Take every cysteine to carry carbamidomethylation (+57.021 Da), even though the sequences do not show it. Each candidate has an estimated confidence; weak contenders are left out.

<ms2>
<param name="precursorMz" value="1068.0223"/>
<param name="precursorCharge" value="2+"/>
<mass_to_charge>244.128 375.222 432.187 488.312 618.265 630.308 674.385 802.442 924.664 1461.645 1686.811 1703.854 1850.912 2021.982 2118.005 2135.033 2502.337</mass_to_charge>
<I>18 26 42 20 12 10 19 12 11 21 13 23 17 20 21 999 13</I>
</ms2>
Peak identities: 244.128 [y2-H2O+]; 375.222 [y3+]; 432.187 [b4+]; 488.312 [y4+]; 618.265 [b5+]; 674.385 [y5+]; 802.442 [y6+]; 1461.645 [b12+]; 1686.811 [y13-NH3+]; 1703.854 [y13+]; 1850.912 [y14+]; 2021.982 [y16+]; 2135.033 [prec+]
Top candidate: [+42.0106]-AGNFWQSSHYLQWILDK
Confidence in the match: 99%
Competing matches: none found
Formula: C101H139N25O27
Monoisotopic mass: 2134.0272 Da
Share of listed intensity explained: 96%
Backbone bonds with an ion: 8 of 16
Taxon: Mus musculus
Observed mass: 2134.030 Da
Order not shown by the fragments: G2-N3, Q6-L11, L15-K17

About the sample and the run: Organism(s): Mus musculus. The sample: treatment: proximity-dependent biotinylation of Lima1 interactors; extract: anti-biotin antibody enrichment of biotinylated peptides. Proteins were cut into peptides with trypsin. Which instrument? timsTOF Pro. Fragment peaks have been charge-reduced to 1+ wherever their charge could be determined.